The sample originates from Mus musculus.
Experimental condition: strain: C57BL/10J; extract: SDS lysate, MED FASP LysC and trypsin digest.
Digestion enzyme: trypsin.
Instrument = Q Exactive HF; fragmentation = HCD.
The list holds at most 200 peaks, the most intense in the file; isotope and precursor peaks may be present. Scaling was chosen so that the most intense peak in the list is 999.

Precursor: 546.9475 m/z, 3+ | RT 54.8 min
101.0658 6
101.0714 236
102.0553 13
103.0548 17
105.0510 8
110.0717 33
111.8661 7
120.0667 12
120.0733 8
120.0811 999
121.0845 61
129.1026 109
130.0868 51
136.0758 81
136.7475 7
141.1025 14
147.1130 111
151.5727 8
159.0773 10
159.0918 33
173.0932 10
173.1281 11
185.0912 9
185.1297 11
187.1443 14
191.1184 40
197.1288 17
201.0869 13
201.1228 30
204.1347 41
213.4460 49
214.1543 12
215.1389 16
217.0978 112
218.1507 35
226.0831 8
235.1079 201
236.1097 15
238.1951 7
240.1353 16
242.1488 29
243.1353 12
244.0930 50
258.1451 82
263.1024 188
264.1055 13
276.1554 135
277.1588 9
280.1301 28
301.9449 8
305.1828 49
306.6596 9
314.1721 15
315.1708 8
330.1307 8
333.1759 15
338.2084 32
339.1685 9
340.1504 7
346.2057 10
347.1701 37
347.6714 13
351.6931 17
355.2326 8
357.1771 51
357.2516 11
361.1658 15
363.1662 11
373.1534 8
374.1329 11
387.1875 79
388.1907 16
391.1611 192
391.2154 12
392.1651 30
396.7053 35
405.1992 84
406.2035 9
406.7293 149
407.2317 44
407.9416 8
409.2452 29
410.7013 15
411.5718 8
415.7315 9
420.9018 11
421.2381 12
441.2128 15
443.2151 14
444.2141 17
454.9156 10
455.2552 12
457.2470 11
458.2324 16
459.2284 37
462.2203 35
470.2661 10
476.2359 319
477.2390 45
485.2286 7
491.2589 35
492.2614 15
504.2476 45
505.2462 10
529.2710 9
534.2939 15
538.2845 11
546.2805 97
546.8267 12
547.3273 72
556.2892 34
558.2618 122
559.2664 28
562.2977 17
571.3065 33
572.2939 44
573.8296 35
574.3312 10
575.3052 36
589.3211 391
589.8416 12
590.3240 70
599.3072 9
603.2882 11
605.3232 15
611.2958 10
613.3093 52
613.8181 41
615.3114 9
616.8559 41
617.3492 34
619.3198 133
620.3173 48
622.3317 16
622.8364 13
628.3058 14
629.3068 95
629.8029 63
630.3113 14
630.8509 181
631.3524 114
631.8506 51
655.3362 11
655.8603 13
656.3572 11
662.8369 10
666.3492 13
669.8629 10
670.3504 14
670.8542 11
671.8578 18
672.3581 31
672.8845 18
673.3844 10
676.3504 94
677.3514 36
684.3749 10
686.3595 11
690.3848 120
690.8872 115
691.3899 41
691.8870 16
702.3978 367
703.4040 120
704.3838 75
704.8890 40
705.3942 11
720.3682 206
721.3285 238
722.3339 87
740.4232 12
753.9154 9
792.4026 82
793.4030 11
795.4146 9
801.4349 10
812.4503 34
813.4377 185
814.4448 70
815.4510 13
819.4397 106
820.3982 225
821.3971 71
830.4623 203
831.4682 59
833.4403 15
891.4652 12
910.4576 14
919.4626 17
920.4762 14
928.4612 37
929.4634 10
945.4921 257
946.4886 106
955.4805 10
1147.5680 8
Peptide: AGRSADYVVTGAWSAK
Reliability: confident
Modified residues: none
Formula: C72H111N21O23
Mass error: +2.7 ppm
Matched intensity: 23%
Bond coverage: 10 of 15
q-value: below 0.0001
Protein's organism: Mus musculus
Neutral mass: 1637.821 Da
Fragment assignments:
y(2)-NH3²⁺ 101.07
a(2) 101.07
y(1)-H2O 129.10
y(1)-NH3 130.09
imm. Y 136.08
y(1) 147.11
imm. W 159.09
y(2)-NH3 201.12
y(2) 218.15
internal-VTG-H2O 240.14
internal-VTG 258.15
y(3) 305.18
b(7)²⁺ 361.17
b(8)²⁺ 410.70
y(4) 491.26
y(4) isotope 492.26
b(6) 558.26
b(6) isotope 559.27
y(5) 562.30
y(6) 619.32
y(6) isotope 620.32
y(7) 720.37
b(7) 721.33
b(7) isotope 722.33
a(8) 792.40
a(8) isotope 793.40
y(8)-H2O 801.43
y(8) 819.44
b(8) 820.40
b(8) isotope 821.40
a(9) 891.47
b(9) 919.46